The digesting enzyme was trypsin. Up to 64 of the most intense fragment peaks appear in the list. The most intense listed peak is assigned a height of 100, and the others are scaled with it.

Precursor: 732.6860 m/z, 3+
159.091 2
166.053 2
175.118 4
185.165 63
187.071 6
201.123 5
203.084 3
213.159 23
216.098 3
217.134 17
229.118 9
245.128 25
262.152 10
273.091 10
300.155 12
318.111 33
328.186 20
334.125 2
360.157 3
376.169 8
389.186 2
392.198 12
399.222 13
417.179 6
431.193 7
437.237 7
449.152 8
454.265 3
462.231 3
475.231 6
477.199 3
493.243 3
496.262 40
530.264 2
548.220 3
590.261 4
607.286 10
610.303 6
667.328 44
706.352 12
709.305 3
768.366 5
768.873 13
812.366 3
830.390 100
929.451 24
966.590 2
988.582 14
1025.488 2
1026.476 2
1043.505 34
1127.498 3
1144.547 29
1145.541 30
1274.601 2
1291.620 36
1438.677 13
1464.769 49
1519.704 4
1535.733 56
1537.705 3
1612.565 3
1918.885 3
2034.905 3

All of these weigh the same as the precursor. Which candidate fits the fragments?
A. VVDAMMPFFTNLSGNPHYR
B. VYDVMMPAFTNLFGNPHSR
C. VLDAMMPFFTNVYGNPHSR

C, that is, VLDAMMPFFTNVYGNPHSR. Compare the matched b and y ions: 2 for A, 5 for B and 17 for C.

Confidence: firm
Identified fragments:
175.118 → y1
185.165 → a2
187.071 → int(DA)
201.123 → int(LD-CO)
203.084 → int(AM)
213.159 → b2
216.098 → int(TN)
229.118 → int(LD)
245.128 → y2-NH3
262.152 → y2
300.155 → int(LDA)
318.111 → int(DAM)
328.186 → b3
334.125 → int(AMM)
376.169 → int(MPF)
392.198 → int(PFF)
399.222 → b4
431.193 → int(LDAM)
449.152 → int(DAMM)
462.231 → int(FTNV)
493.243 → int(PFFT)
496.262 → y4
530.264 → b5
607.286 → int(PFFTN)
610.303 → y5
667.328 → y6
706.352 → int(PFFTNV)
768.366 → y13²⁺
830.390 → y7
929.451 → y8
1025.488 → y9-H2O
1026.476 → y9-NH3
1043.505 → y9
1144.547 → y10
1145.541 → y10 M+1
1274.601 → y11-NH3
1291.620 → y11
1438.677 → y12
1535.733 → y13